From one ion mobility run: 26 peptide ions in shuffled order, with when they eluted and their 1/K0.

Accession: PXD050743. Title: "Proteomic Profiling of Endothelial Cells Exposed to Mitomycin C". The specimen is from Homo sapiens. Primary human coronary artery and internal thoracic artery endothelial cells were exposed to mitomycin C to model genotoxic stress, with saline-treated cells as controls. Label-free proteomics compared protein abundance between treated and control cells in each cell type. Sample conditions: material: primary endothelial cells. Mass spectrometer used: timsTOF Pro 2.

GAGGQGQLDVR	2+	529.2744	10.0	0.843
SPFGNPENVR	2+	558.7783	16.3	0.880
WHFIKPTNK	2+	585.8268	14.8	0.901
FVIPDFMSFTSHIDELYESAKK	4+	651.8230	61.4	0.906
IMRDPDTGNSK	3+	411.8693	6.6	0.708
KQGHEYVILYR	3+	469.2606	17.1	0.779
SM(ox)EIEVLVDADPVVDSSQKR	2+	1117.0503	39.7	1.295
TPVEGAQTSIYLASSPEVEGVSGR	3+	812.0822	37.7	1.076
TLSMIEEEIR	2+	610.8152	34.1	0.908
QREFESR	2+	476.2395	5.9	0.814
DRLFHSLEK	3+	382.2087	15.0	0.721
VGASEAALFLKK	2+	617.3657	26.5	0.962
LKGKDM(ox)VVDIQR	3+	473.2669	10.7	0.739
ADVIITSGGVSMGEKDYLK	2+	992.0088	34.0	1.269
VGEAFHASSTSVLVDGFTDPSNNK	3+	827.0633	39.4	1.028
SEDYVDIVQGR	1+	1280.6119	26.1	1.544
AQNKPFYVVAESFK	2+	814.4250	35.5	1.056
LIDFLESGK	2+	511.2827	38.3	0.839
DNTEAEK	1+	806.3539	9.0	1.063
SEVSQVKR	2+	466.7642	5.8	0.816
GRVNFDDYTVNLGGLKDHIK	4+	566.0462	36.3	0.812
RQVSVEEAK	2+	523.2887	6.6	0.895
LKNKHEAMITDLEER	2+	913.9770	14.3	1.153
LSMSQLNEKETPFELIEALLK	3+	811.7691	63.5	0.927
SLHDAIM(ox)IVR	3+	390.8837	23.2	0.739
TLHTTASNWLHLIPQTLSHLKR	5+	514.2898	50.8	0.783